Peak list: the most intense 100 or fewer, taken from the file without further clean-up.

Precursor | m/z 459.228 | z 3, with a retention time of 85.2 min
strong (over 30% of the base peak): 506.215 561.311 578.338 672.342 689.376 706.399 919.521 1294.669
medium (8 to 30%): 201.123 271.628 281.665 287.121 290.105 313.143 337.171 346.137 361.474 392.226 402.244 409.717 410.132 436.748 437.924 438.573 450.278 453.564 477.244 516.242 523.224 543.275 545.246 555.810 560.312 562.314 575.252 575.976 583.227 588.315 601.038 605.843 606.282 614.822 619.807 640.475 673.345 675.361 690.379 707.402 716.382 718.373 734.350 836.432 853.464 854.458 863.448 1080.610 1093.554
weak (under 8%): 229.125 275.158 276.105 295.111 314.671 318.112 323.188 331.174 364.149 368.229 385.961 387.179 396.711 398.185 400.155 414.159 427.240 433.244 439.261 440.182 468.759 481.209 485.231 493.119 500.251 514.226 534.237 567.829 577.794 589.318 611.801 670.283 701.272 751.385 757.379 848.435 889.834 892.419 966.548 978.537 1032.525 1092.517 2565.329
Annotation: y3 +FRK 450.278, y4 +Q 578.338, y5 +Q 706.399, y6 +F 853.464, y6^2+ 427.240, y7 +L 966.548, y9^2+ +FD 614.822, b2 +M(ox)F 295.111, b3 +D 410.132, b4 +L 523.224, b5 +F 670.283, y4-17 561.311, y5-17 689.376, y6-17 836.432, b3-64 346.137, b6-64 734.350, b9-18^2+ 606.282, parent-17^3+ 453.564, y4-17 iso1 562.314, y5-17 iso1 690.379, y5 iso1 707.402
Likeliest peptide: M(ox)FDLFQQFRK (0.99)
Elemental formula: C64H94N16O16S; Theoretical neutral mass: 1374.6754 Da; Matched intensity: 39%; Bonds covered: 7 of 9; Measured neutral mass: 1374.662 Da; Specificity: one end was not made by the enzyme; Order not fixed by the main ion series: F8-K10

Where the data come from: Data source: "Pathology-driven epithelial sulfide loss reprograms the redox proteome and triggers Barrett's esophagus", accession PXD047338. Biological source: Homo sapiens. Sample details: material: esophageal biopsy. Peptides were generated by digestion with trypsin. MS used: timsTOF Pro 2.